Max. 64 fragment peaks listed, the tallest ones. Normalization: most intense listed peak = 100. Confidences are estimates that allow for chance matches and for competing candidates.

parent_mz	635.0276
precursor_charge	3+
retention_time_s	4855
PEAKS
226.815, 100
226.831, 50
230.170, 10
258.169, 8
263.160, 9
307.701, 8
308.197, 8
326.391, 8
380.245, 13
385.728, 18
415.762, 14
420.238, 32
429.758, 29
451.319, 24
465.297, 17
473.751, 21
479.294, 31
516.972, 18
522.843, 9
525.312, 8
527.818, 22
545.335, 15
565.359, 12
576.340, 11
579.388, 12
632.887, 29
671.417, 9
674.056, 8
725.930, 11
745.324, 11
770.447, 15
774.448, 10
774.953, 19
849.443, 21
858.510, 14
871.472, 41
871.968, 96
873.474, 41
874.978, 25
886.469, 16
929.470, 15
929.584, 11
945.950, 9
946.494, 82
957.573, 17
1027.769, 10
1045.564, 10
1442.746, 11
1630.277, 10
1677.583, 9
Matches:
* (tmtpro)-RTPQAVPPIWFMR (prob. 99%)
Calculated mass: 1902.0623 Da
Error: -0.7 ppm
Explained intensity: 37%
Bond coverage: 7 of 12
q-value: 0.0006
Measured neutral mass: 1902.061 Da
Order not fixed by the main ion series: T2-A5, F11-R13
Fragment matches: 308.197 int. PPI, 385.728 b4-NH3^2, 429.758 b5^2, 473.751 y7^2, 479.294 b6^2, 527.818 b7^2, 545.335 b2-NH3, 576.340 b8^2, 632.887 b9^2, 725.930 b10^2, 770.447 b4-NH3, 849.443 y6, 858.510 b5, 929.470 y7-NH3, 929.584 a6, 946.494 y7, 957.573 b6, 1045.564 y8, 1442.746 y12

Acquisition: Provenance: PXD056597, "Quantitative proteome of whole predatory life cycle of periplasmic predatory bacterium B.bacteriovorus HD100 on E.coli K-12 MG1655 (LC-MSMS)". The sample was prepared from Bdellovibrio bacteriovorus HD100. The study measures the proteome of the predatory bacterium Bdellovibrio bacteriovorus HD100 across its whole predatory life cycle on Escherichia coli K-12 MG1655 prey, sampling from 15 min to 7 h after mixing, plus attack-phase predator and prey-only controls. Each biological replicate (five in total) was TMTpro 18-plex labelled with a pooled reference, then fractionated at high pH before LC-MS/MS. Recorded for this sample: strain: HD100 and K-12 MG1655; material: cell pellet; genotype: wild type; medium: Ca/HEPES buffer. Proteolytic enzyme: trypsin. Instrument of acquisition: Orbitrap Fusion Lumos.